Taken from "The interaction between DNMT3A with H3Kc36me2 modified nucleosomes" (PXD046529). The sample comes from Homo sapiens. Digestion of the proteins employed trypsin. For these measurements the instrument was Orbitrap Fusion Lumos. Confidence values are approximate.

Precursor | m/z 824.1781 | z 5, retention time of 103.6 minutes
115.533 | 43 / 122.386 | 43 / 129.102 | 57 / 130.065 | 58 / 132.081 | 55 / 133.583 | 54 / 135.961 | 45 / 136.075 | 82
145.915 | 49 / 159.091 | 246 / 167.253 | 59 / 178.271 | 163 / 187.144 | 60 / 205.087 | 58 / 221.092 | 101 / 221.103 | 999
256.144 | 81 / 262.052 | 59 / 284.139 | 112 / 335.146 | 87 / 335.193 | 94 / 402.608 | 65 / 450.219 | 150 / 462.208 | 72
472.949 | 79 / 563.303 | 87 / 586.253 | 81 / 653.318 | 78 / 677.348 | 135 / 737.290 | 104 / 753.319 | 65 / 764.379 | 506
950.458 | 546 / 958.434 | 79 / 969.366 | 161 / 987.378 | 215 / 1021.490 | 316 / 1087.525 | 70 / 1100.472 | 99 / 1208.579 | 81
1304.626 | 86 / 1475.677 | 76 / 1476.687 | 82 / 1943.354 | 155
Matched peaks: 221.103 (b2-CH4SO), 950.458 (y8), 764.379 (y7), 1021.490 (y9), 159.091 (Imm-W), 987.378 (b9-CH4SO), 450.219 (y4), 677.348 (y6), 284.139 (int PW), 737.290 (b7-CH4SO), 335.193 (y3), 563.303 (y5), 335.146 (b3-CH4SO), 1304.626 (y11), 1476.687 (y27²⁺), 136.075 (Imm-Y), 256.144 (int PW-CO), 1475.677 (y13), 129.102 (y1-H2O)
Peptide: HM[Oxidation]NADTDYSIAEAAFNK[Acetyl]GETAMTINGPWAWSNIDTSK picked at isotope +1
Probability correct: 45%
Other contenders: HMNADTDYSIAEAAFNK[Acetyl]GETAM[Oxidation]TINGPWAWSNIDTSK picked at isotope +1 [25%]; [Acetyl]-HM[Oxidation]NADTDYSIAEAAFNKGETAMTINGPWAWSNIDTSK picked at isotope +1 [10%]; HM[Oxidation]NADTDYSIAEAAFNK[Acetyl]GETAMTIN[Deamidated]GPWAWSNIDTSK [5%]
Source protein: Maltose/maltodextrin-binding periplasmic protein (malE, P0AEX9)
Protein's organism: Escherichia coli